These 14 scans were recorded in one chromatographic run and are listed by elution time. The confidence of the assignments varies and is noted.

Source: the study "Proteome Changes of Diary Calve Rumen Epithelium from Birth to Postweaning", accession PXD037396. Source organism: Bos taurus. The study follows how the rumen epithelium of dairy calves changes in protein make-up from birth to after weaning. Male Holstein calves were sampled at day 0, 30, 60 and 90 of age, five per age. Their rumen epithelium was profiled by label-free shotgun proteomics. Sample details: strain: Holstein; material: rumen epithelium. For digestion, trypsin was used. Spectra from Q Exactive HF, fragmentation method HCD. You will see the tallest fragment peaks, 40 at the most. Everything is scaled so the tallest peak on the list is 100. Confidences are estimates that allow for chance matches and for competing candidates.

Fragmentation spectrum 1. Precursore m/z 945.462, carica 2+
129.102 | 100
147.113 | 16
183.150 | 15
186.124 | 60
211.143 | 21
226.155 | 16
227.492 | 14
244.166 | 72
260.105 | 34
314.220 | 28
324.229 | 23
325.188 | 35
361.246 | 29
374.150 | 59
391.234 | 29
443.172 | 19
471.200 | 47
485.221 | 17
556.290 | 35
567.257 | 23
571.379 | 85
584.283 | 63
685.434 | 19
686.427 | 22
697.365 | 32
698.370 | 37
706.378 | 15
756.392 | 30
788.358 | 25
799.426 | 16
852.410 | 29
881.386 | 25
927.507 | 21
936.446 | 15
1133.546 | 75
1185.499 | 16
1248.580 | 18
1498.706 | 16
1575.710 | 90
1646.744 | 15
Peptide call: GKKPTEDPTNDTVDFPK selected as M+1
Match probability: 99%
Next best: -
Monoisotopic mass: 1887.9214 Da | Share of listed intensity explained: 47% | Cleavages seen: 8 of 16 | Protein match: Catenin delta 1 (CTNND1, A0ABI0NUK1)
Fragment assignments: [(129.102, "y1-18"), (147.113, "y1"), (186.124, "b2"), (226.155, "y2-18"), (244.166, "y2"), (314.220, "b3"), (391.234, "y3"), (706.378, "y6"), (756.392, "b7"), (788.358, "y14^2+"), (852.410, "y15^2+"), (936.446, "precursor-17^2+"), (1133.546, "y10"), (1248.580, "y11"), (1498.706, "b14"), (1575.710, "y14")]

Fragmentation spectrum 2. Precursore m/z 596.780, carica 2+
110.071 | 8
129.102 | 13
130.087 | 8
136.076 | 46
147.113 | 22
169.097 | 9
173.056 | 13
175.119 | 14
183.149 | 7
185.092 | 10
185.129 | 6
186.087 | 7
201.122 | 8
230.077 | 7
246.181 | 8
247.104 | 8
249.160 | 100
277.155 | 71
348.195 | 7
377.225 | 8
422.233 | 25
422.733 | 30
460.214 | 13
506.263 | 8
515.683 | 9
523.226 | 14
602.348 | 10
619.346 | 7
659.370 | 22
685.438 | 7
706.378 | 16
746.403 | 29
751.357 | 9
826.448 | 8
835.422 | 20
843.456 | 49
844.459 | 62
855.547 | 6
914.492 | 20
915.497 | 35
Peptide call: N[Deamidated]GGQESIEMVK
Match probability: 90%
Next best: -
Monoisotopic mass: 1191.5442 Da | Share of listed intensity explained: 17% | Cleavages seen: 9 of 10 | Protein match: Desmocollin-3 (DSC3, Q28060)
Fragment assignments: [(129.102, "y1-18"), (130.087, "y1-17"), (147.113, "y1"), (173.056, "b2"), (230.077, "b3"), (246.181, "y2"), (377.225, "y3"), (506.263, "y4"), (619.346, "y5"), (706.378, "y6"), (835.422, "y7")]

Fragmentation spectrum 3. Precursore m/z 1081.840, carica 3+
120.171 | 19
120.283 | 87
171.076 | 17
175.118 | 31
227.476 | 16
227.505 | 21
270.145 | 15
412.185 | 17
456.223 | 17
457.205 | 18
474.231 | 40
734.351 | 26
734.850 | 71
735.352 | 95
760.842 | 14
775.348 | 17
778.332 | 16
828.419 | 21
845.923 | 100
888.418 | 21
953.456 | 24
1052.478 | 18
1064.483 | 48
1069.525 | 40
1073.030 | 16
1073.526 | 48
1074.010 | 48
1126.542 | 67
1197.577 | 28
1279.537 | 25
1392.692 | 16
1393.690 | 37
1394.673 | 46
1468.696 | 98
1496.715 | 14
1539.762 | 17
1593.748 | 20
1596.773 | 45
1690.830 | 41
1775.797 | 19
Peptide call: GP[Oxidation]SGPP[Oxidation]GPDGNKGEP[Oxidation]GVVGAP[Oxidation]GTAGPSGPSGLP[Oxidation]GER
Match probability: 25%
Next best: GPSGP[Oxidation]P[Oxidation]GPDGNKGEP[Oxidation]GVVGAP[Oxidation]GTAGPSGPSGLP[Oxidation]GER - 5%
Fragment assignments under the best match: [(171.076, "b2"), (175.118, "y1"), (270.145, "int. P[Oxidation]GV"), (412.185, "b5"), (456.223, "y4-18"), (457.205, "y4-17"), (474.231, "y4"), (734.850, "y16^2+"), (735.352, "y16^2+ isotope"), (828.419, "y8"), (888.418, "b20^2+"), (1069.525, "y11"), (1126.542, "y12"), (1197.577, "y13"), (1279.537, "b14"), (1468.696, "y16"), (1539.762, "y17"), (1593.748, "y35^2+"), (1596.773, "y18"), (1775.797, "b20")]

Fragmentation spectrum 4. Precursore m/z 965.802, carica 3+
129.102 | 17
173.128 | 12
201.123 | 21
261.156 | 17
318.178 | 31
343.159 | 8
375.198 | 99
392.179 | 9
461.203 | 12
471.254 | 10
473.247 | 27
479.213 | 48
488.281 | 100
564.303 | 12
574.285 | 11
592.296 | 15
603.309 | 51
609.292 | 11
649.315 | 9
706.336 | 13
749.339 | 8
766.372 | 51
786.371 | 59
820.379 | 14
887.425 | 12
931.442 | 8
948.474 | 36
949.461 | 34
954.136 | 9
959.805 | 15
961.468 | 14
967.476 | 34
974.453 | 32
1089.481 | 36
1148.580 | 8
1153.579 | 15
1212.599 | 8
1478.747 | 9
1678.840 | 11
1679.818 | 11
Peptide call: EGATLEGERPLPVEAEKN[Deamidated]STPSEPGSGR
Match probability: 90%
Next best: -
Monoisotopic mass: 2894.3894 Da | Share of listed intensity explained: 31% | Cleavages seen: 9 of 27 | Protein match: Hepatoma-derived growth factor (HDGF, Q9XSK7)
Fragment assignments: [(473.247, "y5"), (479.213, "y10-17^2+"), (609.292, "y12^2+"), (786.371, "y8"), (887.425, "y9"), (959.805, "precursor-18^3+"), (961.468, "b18^2+"), (974.453, "y10"), (1089.481, "y11"), (1153.579, "b11"), (1212.599, "y23^2+"), (1478.747, "b14"), (1678.840, "b16")]

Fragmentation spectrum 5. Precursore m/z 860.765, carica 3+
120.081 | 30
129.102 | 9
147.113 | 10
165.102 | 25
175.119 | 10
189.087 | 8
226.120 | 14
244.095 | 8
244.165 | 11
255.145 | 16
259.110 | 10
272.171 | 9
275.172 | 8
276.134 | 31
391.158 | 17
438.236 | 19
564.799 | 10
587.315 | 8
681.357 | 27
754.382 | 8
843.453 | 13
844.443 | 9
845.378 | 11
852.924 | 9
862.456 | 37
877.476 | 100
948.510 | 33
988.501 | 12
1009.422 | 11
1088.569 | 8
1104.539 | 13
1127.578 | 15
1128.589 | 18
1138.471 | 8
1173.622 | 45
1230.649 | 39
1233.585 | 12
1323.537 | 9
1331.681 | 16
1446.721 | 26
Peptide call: TSSESIYSRPGSSIPGSPGHTIYAK selected as M+1
Match probability: 35%
Next best: -
Fragment assignments: [(129.102, "y1-18"), (147.113, "y1"), (189.087, "b2"), (1127.578, "y11"), (1128.589, "y11 isotope")]

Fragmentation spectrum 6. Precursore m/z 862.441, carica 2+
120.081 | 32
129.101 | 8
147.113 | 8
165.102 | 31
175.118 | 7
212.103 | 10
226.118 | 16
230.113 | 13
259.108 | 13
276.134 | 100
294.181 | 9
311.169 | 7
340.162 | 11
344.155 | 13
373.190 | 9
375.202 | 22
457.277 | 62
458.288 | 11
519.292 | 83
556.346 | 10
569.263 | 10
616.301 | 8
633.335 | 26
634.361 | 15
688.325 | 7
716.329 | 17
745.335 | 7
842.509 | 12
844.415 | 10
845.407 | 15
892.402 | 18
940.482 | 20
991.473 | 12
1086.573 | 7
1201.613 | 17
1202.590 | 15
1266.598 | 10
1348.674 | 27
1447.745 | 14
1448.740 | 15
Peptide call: FQVFDEDTGKVPNVK selected as M+1
Match probability: 99%
Next best: -
Monoisotopic mass: 1721.8625 Da | Share of listed intensity explained: 50% | Cleavages seen: 8 of 14 | Protein match: Desmoglein 2 (DSG2, A0AAA9RYG1)
Fragment assignments: [(120.081, "F immonium"), (129.101, "y1-18"), (147.113, "y1"), (212.103, "int. PN"), (259.108, "b2-17"), (276.134, "b2"), (311.169, "int. VPN"), (375.202, "b3"), (457.277, "y4"), (556.346, "y5"), (842.509, "y8"), (1086.573, "y10"), (1201.613, "y11"), (1266.598, "b11"), (1348.674, "y12"), (1447.745, "y13"), (1448.740, "y13 isotope")]

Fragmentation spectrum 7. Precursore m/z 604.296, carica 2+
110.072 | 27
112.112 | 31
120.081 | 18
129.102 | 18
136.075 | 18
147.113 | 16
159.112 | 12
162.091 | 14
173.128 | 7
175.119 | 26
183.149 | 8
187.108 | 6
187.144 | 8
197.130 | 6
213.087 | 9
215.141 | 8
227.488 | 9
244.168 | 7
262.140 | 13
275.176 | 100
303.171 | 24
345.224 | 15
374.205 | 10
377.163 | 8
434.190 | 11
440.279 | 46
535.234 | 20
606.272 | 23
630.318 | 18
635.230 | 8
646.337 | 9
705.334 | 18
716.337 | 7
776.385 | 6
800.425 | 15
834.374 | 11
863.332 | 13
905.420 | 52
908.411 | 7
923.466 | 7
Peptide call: [Delta:H(2)C(2)]-YLAEVATGDDK
Match probability: 80%
Next best: -
Fragment assignments: [(129.102, "y1-18"), (136.075, "Y immonium"), (147.113, "y1"), (162.091, "a1"), (262.140, "y2"), (275.176, "a2"), (303.171, "b2"), (374.205, "b3"), (377.163, "y3"), (434.190, "y4"), (535.234, "y5"), (606.272, "y6"), (705.334, "y7"), (834.374, "y8"), (905.420, "y9")]

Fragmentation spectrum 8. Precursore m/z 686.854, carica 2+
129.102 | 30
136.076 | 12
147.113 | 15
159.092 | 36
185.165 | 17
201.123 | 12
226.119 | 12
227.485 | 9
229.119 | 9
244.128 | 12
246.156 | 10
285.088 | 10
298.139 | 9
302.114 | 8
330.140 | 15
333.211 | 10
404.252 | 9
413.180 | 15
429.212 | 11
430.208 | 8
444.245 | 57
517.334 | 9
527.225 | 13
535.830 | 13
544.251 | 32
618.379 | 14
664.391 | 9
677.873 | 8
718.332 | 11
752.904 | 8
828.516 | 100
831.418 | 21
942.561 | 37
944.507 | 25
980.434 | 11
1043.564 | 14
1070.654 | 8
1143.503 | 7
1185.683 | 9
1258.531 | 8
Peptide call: NSQVILEIDN[Deamidated]AR
Match probability: 70%
Next best: -
Fragment assignments: [(246.156, "y2"), (330.140, "b3"), (429.212, "b4"), (718.332, "y6"), (831.418, "y7"), (944.507, "y8"), (1043.564, "y9")]

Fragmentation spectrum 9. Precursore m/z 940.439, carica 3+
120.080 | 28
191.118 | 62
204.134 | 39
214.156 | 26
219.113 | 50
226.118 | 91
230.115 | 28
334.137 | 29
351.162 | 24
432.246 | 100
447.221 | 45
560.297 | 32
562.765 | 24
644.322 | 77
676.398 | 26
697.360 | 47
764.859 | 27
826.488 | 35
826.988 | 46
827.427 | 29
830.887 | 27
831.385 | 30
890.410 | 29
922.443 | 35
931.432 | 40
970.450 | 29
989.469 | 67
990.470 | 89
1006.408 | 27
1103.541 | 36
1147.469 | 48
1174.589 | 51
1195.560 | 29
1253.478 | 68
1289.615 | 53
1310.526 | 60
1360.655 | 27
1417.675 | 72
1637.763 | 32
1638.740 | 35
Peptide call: AEPQPKSGGLTN[Deamidated]KAALSC[Carbamidomethyl]C[Carbamidomethyl]SDPDPSTK selected as M+2
Match probability: 45%
Next best: AEPQ[Deamidated]PKSGGLTNKAALSC[Carbamidomethyl]C[Carbamidomethyl]SDPDPSTK selected as M+2 - 10%; AEPQPKSGGLTNKAALSC[Carbamidomethyl]C[Carbamidomethyl]SDPDPSTK selected as M+3 - 5%
Fragment assignments under the best match: [(432.246, "y4"), (644.322, "y6"), (1006.408, "y9"), (1253.478, "y11")]

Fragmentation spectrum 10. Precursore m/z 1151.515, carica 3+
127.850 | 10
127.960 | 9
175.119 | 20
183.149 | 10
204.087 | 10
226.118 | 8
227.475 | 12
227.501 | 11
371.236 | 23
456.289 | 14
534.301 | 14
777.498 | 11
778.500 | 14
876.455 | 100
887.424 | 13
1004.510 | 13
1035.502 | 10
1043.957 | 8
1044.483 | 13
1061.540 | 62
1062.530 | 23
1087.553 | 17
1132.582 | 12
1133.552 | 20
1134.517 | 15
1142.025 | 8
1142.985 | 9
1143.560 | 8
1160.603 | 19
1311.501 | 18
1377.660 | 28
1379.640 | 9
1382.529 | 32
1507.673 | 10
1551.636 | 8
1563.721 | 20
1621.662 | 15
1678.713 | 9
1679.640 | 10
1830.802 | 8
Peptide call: GSQFGC[Carbamidomethyl]C[Carbamidomethyl]YDHVAPAAGPLGEGC[Carbamidomethyl]VGQPSSAYPVR selected as M+1
Match probability: 90%
Next best: -
Monoisotopic mass: 3450.5180 Da | Share of listed intensity explained: 64% | Cleavages seen: 13 of 32 | Protein match: Papilin (PAPLN, A0AAA9RVQ1)
Fragment assignments: [(175.119, "y1"), (226.118, "int. QP"), (371.236, "y3"), (534.301, "y4"), (876.455, "y8"), (887.424, "y17^2+"), (1004.510, "y9"), (1035.502, "y21^2+"), (1061.540, "y10"), (1062.530, "y22-17^2+"), (1143.560, "y11-17"), (1160.603, "y11"), (1311.501, "b11"), (1377.660, "y13"), (1382.529, "b12"), (1507.673, "y29-18^2+"), (1563.721, "y15"), (1621.662, "b15")]

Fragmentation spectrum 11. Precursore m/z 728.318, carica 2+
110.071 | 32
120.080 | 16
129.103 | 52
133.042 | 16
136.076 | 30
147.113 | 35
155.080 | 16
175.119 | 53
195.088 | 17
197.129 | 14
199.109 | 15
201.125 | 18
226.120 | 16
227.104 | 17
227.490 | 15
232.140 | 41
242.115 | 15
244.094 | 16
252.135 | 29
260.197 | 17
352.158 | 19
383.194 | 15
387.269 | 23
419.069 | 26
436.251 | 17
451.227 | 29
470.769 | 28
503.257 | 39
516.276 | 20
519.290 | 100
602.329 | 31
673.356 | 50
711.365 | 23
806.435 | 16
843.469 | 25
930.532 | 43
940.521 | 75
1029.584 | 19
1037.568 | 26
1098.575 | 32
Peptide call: C[Pyro-carbamidomethyl]DC[Carbamidomethyl]PPGLAVGVDGR
Match probability: 75%
Next best: -
Fragment assignments: [(133.042, "C(cam) immonium"), (155.080, "int. PG"), (175.119, "y1"), (232.140, "y2"), (252.135, "int. PPG"), (419.069, "b3"), (470.769, "y10^2+"), (503.257, "y5"), (519.290, "y11^2+"), (602.329, "y6"), (673.356, "y7"), (843.469, "y9"), (940.521, "y10"), (1037.568, "y11")]

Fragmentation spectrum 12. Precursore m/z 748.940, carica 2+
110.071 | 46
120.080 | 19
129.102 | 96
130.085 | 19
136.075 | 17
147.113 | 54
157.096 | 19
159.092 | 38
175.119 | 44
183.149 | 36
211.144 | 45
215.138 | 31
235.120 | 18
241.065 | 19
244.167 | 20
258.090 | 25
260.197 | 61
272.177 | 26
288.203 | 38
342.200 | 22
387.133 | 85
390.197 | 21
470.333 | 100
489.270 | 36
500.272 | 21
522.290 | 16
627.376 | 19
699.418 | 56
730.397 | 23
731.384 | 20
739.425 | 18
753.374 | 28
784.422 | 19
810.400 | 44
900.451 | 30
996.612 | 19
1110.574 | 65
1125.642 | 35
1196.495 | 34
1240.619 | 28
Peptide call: ELKENGELLPILK selected as M+1
Match probability: 99%
Next best: -
Monoisotopic mass: 1494.8657 Da | Share of listed intensity explained: 34% | Cleavages seen: 6 of 12 | Protein match: Glutaredoxin-3 (GLRX3, Q58DA7)
Fragment assignments: [(129.102, "y1-18"), (130.085, "y1-17"), (147.113, "y1"), (215.138, "a2"), (260.197, "y2"), (470.333, "y4"), (500.272, "b4"), (627.376, "y11^2+"), (739.425, "precursor-18^2+"), (996.612, "y9"), (1125.642, "y10")]

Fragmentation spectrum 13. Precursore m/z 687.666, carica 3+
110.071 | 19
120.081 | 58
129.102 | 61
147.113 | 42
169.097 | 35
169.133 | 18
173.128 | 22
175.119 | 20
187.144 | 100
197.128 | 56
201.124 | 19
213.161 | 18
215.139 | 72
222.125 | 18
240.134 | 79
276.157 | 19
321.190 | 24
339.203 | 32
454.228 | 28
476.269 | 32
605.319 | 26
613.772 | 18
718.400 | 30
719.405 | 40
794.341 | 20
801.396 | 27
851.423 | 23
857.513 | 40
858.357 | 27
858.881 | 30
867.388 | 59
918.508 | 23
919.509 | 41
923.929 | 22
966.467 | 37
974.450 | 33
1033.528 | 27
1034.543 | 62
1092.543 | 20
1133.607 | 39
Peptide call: ITLPVDFVTADKFDENAK, carrying a calcium ion in place of two protons (+37.947 Da) at an undetermined site
Match probability: 40%
Next best: -
Fragment assignments: [(120.081, "F immonium"), (129.102, "y1-18"), (147.113, "y1"), (187.144, "a2"), (197.128, "b2-18"), (201.124, "y2-17"), (215.139, "b2"), (851.423, "y7"), (858.881, "y15-17^2+"), (867.388, "y15^2+"), (923.929, "y16^2+"), (974.450, "y17^2+")]

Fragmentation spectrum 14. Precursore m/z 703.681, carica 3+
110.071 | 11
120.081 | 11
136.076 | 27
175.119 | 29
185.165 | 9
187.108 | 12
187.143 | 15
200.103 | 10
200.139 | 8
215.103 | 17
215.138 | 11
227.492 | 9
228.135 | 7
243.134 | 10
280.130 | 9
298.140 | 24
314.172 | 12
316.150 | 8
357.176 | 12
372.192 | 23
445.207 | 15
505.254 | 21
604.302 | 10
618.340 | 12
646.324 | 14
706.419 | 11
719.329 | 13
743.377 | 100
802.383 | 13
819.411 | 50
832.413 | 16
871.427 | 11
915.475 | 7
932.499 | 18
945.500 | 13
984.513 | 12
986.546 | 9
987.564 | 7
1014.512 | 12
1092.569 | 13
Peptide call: LENIN[Deamidated]GVTDGYLNSLC[Carbamidomethyl]AVR
Match probability: 85%
Next best: -
Monoisotopic mass: 2108.0208 Da | Share of listed intensity explained: 37% | Cleavages seen: 7 of 18 | Protein match: Desmoplakin (DSP, E1BKT9)
Fragment assignments: [(136.076, "Y immonium"), (175.119, "y1"), (215.138, "a2"), (243.134, "b2"), (298.140, "int. VTD-18"), (316.150, "int. VTD"), (357.176, "b3"), (505.254, "y4"), (618.340, "y5"), (802.383, "y7-17"), (819.411, "y7"), (915.475, "y8-17"), (932.499, "y8")]